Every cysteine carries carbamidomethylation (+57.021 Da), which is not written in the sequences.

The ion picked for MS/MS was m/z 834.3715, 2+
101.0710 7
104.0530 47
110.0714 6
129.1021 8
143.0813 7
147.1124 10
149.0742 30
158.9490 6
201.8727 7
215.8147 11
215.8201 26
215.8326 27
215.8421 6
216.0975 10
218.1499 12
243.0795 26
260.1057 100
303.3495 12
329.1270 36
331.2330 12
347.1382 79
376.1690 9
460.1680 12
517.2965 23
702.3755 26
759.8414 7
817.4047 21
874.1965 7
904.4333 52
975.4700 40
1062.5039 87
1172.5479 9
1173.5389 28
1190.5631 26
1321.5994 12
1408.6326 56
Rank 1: MQSMQSASDNAGELAK (high, 99%)
Modified residues: none; Precursor mass error: -0.4 ppm; Matched intensity: 83%; Neutral mass: 1666.728 Da
Peak labels:
101.0710 → Q immonium
104.0530 → M immonium
129.1021 → y1-H2O
147.1124 → y1
216.0975 → internal QS
218.1499 → y2
243.0795 → b2-NH3
260.1057 → b2
329.1270 → b3-H2O
331.2330 → y3
347.1382 → b3
460.1680 → b4-H2O
517.2965 → y5
702.3755 → y7
759.8414 → y15-H2O++
817.4047 → y8
904.4333 → y9
975.4700 → y10
1062.5039 → y11
1172.5479 → y12-H2O
1173.5389 → y12-NH3
1190.5631 → y12
1321.5994 → y13
1408.6326 → y14

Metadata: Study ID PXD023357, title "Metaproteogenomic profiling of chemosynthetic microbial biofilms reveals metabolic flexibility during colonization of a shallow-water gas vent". The sample: organism: microbial mat metagenome (Epsilon- and Gammaproteobacteria); material: filamentous microbial biofilm; setting: shallow-water marine gas vent, about 3 m depth; extract: total protein, Laemmli buffer and urea, in-gel trypsin digest; method: label-free nanoLC-MS/MS, C18, Q Exactive HF, data-dependent acquisition. The digestion used trypsin.